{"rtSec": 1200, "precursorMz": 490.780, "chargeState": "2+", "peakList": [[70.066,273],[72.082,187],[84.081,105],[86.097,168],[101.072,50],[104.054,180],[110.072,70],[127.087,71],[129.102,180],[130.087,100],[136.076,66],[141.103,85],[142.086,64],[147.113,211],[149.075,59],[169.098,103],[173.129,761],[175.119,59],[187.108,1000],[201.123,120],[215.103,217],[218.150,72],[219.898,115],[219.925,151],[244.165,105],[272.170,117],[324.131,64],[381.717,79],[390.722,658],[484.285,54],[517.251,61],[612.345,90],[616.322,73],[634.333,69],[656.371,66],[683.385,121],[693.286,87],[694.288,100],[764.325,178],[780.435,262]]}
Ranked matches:
1) SIPAQHTVK (prob. 0.99)
Molecular formula: C43H73N13O13
Intensity explained: 57%
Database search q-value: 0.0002
Peak assignments: 173.129 -> a2; 390.722 -> y7^2; 70.066 -> P immonium; 780.435 -> y7; 147.113 -> y1; 72.082 -> V immonium; 129.102 -> y1-H2O; 86.097 -> L/I immonium; 683.385 -> y6; 201.123 -> b2; 84.081 -> K-NH3 immonium; 169.098 -> int PA; 130.087 -> y1-NH3; 612.345 -> y5; 141.103 -> int PA-CO; 381.717 -> y7-H2O^2; 616.322 -> b6-H2O; 110.072 -> H immonium; 634.333 -> b6; 484.285 -> y4; 101.072 -> Q immonium

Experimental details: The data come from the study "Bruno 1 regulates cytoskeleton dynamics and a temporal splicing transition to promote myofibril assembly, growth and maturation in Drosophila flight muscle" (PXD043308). Sample: Drosophila melanogaster. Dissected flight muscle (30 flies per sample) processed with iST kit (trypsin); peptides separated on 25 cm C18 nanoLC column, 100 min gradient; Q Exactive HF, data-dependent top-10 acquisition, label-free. Sample conditions: material: flight muscle. Protease: trypsin. Which instrument and fragmentation? Q Exactive HF and HCD.